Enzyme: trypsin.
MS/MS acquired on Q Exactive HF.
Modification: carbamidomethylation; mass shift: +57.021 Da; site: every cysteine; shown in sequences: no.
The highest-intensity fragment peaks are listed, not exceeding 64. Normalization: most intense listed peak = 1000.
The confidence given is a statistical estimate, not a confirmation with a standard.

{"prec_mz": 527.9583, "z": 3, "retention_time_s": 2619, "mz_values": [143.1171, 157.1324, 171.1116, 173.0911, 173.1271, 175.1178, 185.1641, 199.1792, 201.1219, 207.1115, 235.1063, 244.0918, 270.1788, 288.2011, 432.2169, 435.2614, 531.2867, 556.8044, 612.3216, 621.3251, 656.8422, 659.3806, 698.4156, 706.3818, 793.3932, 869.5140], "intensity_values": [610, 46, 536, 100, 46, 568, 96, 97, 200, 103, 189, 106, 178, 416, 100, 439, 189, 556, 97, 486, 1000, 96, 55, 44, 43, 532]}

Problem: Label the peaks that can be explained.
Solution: y1 at 175.1178, y4 at 432.2169, y5 at 531.2867, y6 at 659.3806, y8 at 869.5140, y8²⁺ at 435.2614, y11²⁺ at 556.8044, y12²⁺ at 621.3251, y13²⁺ at 656.8422, y14²⁺ at 706.3818, b2 at 171.1116, b3 at 270.1788, y12-H2O²⁺ at 612.3216, a2 at 143.1171, GAD internal at 244.0918

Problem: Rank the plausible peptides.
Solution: GLVAEGADPLKVAADR [0.99]

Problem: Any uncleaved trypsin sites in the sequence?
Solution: Yes; the enzyme missed 1, after K11.

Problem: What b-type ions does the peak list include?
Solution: b2 and b3.